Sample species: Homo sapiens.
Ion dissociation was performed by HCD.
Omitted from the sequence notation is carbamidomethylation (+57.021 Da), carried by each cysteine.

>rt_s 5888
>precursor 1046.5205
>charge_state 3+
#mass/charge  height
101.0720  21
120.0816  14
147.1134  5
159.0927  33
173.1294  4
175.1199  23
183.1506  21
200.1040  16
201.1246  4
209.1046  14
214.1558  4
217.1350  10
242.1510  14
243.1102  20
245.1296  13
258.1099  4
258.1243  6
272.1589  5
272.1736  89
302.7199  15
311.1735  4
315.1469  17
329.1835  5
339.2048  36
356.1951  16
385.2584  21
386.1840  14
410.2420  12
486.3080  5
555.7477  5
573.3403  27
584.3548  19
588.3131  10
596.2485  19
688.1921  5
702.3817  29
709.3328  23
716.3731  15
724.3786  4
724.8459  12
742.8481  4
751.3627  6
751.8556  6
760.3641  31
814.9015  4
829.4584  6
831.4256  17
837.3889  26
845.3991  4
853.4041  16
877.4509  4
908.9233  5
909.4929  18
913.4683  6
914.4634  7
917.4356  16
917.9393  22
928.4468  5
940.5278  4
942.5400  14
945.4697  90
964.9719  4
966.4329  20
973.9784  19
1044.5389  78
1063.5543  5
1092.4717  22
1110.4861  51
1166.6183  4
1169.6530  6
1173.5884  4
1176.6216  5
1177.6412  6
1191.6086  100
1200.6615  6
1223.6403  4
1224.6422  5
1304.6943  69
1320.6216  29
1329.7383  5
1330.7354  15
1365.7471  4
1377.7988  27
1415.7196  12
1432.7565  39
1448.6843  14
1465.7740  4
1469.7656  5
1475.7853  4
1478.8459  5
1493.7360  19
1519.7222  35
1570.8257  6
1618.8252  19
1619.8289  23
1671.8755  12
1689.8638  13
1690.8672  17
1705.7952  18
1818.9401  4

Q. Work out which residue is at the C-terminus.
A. Arginine (R).

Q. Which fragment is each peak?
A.
| m/z | ion |
|---|---|
| 175.1199 | y(1) +R |
| 272.1736 | y(2) +P |
| 385.2584 | y(3) +I |
| 486.3080 | y(4) +T |
| 573.3403 | y(5) +S |
| 702.3817 | y(6) +E |
| 831.4256 | y(7) +E |
| 945.4697 | y(8) +N |
| 1044.5389 | y(9) +V |
| 1191.6086 | y(10) +F |
| 1304.6943 | y(11) +L |
| 1432.7565 | y(12) +Q |
| 1618.8252 | y(13) +W |
| 1689.8638 | y(14) +A |
| 209.1046 | b(2) +AH |
| 596.2485 | b(6) |
| 709.3328 | b(7) +L |
| 837.3889 | b(8) +Q |
| 966.4329 | b(9) +E |
| 1110.4861 | b(11) +GS |
| 555.7477 | b(11)(2+) |
| 1320.6216 | b(13) +PI |
| 1448.6843 | b(14) +Q |
| 724.8459 | b(14)(2+) |
| 1519.7222 | b(15) +A |
| 760.3641 | b(15)(2+) |
| 1705.7952 | b(16) +W |
| 853.4041 | b(16)(2+) |
| 917.4356 | b(17)(2+) +Q |
| 973.9784 | b(18)(2+) +L |
| 928.4468 | y(8)-NH3 |
| 1173.5884 | y(10)-H2O |
| 1415.7196 | y(12)-NH3 |
| 1092.4717 | b(11)-H2O |
| 751.3627 | b(15)-H2O(2+) |
| 751.8556 | b(15)-NH3(2+) |
| 908.9233 | b(17)-NH3(2+) |
| 964.9719 | b(18)-H2O(2+) |
| 200.1040 | internal QA |
| 214.1558 | internal QL-CO |
| 242.1510 | internal QL |
| 258.1099 | internal QE |
| 258.1243 | internal AW |
| 315.1469 | internal WQ |
| 339.2048 | internal PIQ |
| 386.1840 | internal QAW |
| 410.2420 | internal PIQA |
| 724.3786 | internal PIQAWQ |
| 101.0720 | imm. Q |
| 120.0816 | imm. F |
| 159.0927 | imm. W |
| 917.9393 | b(17)(2+) iso1 |
| 1619.8289 | y(13) iso1 |
| 1690.8672 | y(14) iso1 |

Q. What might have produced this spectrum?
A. AHSDGQLQEGSPIQAWQLFVNEESTIPR (prob. 0.99)

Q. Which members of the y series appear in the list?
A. y1, y2, y3, y4, y5, y6, y7, y8, y9, y10, y11, y12, y13 and y14.